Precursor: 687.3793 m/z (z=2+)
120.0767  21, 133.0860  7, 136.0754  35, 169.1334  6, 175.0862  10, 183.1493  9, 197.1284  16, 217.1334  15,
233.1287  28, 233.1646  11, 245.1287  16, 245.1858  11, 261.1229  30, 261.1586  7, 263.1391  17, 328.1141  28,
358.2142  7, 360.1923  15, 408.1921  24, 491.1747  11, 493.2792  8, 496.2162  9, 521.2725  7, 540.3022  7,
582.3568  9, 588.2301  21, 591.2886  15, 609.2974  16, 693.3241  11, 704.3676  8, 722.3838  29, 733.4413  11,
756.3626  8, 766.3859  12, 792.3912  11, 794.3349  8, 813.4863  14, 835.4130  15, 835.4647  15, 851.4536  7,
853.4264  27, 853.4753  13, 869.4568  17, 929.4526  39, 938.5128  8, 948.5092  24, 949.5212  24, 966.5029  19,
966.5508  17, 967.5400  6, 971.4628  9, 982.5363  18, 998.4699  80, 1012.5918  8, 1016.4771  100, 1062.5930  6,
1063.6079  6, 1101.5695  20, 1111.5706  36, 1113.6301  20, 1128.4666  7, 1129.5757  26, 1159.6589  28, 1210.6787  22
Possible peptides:
  YPFIGDVHSLIL (99%)
Formula: C67H100N14O17 | Cleavages seen: 9 of 11 | Precursor neutral mass: 1372.744 Da
Annotated peaks:
| m/z | ion |
|---|---|
| 245.1858 | y2 |
| 582.3568 | y5 |
| 853.4753 | y8 |
| 966.5508 | y9 |
| 1113.6301 | y10 |
| 1210.6787 | y11 |
| 261.1229 | b2 |
| 408.1921 | b3 |
| 521.2725 | b4 |
| 693.3241 | b6 |
| 792.3912 | b7 |
| 929.4526 | b8 |
| 1016.4771 | b9 |
| 1129.5757 | b10 |
| 835.4647 | y8-H2O |
| 998.4699 | b9-H2O |
| 1111.5706 | b10-H2O |
| 233.1287 | a2 |
| 493.2792 | a4 |
| 1101.5695 | a10 |
| 217.1334 | internal-PF-CO |
| 233.1646 | internal-FI-CO |
| 245.1287 | internal-PF |
| 261.1586 | internal-FI |
| 358.2142 | internal-PFI |
| 136.0754 | imm. Y |

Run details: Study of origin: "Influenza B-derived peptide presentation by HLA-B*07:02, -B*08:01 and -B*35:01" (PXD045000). organism=Homo sapiens. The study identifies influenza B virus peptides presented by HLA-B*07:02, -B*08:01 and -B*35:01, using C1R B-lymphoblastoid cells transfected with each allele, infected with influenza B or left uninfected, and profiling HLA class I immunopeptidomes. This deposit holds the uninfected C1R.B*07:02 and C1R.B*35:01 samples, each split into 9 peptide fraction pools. No protease was used to prepare these peptides. Measurements were performed with Q Exactive as the instrument.